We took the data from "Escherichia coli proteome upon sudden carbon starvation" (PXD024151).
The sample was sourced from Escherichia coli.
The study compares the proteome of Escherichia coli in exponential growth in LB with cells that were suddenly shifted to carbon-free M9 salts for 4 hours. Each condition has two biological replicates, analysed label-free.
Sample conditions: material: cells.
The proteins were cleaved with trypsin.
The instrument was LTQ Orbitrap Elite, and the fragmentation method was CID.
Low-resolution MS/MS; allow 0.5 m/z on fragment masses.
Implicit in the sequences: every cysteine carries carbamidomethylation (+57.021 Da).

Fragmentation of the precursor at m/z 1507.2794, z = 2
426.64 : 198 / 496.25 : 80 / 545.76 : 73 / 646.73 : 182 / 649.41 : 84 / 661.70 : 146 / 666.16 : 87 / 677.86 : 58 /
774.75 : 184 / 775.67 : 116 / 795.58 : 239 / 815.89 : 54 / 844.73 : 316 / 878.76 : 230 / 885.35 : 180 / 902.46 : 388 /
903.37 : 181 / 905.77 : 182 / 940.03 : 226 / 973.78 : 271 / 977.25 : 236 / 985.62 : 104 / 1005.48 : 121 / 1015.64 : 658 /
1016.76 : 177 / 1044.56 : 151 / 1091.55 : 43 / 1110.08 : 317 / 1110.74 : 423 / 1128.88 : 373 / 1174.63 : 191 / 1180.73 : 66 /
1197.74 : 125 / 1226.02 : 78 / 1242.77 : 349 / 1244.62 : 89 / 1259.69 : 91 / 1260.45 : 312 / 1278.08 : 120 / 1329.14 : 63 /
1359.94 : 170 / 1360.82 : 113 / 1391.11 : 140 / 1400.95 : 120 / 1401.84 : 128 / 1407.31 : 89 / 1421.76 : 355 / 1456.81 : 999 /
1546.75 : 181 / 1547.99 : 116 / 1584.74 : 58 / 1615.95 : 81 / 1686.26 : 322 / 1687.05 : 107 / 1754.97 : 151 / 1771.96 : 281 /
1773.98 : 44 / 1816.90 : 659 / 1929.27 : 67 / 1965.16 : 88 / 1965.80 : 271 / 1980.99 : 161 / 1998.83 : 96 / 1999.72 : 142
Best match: (pyro)-QSILALGEPGTFMTQDVNIIQTQIEQR
Estimated probability: 0.99
Modifications: cyclisation to pyroglutamate on the N-terminus
Elemental formula: C131H213N35O44S
Calculated monoisotopic mass: 3012.5226 Da
Error: +7.2 ppm
Share of listed intensity explained: 53%
Stretches of unproven order: Q1-A5, L6-G7, P9-F12, D16-V17, Q21-R27
Annotated peaks: 1456.81 y12, 1816.90 y15, 1015.64 y8, 902.46 y7, 1128.88 y9, 1242.77 y10, 1686.26 y14, 1110.08 y19²⁺, 1771.96 b17, 973.78 y16-H2O²⁺, 795.58 b8, 1174.63 y20²⁺, 903.37 y7 13C, 1016.76 y8 13C, 1980.99 b19-H2O, 1754.97 b17-NH3, 1999.72 b19 13C, 1401.84 a14, 1197.74 b12, 1998.83 b19, 1259.69 y22²⁺, 649.41 b7-NH3, 496.25 b5, 1180.73 b12-NH3, 1584.74 y13